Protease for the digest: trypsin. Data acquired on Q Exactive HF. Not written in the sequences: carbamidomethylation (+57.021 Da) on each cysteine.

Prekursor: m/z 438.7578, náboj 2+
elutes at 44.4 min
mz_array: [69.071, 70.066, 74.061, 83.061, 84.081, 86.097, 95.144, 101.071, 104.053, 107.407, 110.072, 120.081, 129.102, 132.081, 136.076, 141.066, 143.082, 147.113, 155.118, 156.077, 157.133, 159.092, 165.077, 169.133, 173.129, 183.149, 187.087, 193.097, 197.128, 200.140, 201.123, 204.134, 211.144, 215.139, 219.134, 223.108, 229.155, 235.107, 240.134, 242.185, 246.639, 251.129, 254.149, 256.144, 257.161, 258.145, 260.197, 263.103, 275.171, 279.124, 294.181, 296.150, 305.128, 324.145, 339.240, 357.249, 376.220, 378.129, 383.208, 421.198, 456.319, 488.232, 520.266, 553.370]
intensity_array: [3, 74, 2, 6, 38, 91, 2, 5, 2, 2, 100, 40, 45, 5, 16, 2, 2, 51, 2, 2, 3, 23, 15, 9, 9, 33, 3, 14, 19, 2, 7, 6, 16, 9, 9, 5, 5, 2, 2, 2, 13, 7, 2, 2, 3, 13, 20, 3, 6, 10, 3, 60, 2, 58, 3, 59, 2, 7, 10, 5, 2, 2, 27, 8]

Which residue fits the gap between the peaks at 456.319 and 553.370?
The two peaks differ by 97.051; this matches proline (P), residue mass 97.053.

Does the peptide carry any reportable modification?
Negative.

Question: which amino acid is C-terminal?
K, that is, lysine.

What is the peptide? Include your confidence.
HWPVPLK
How sure: very high

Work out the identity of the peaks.
70.066 = immonium P, 84.081 = immonium K-NH3, 86.097 = immonium L/I, 110.072 = immonium H, 129.102 = y1-H2O, 147.113 = y1, 159.092 = immonium W, 169.133 = internal PV-CO, 183.149 = internal PL-CO, 197.128 = internal PV, 211.144 = internal PL, 242.185 = y2-H2O, 260.197 = y2, 294.181 = internal PVP, 296.150 = a2, 324.145 = b2, 339.240 = y3-H2O, 357.249 = y3, 383.208 = internal WPV, 421.198 = b3, 456.319 = y4, 520.266 = b4, 553.370 = y5

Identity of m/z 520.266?
That's b4 at m/z 520.266, in other words the first 4 residues (HWPV), charge 1+.

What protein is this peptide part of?
Aldehyde reductase YPR1 (YPR1, Q12458), residues 112 to 118.

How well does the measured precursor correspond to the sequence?
The deviation from the calculated m/z of 438.7582 is -0.8 ppm.

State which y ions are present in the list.
y1, y2, y3, y4 and y5.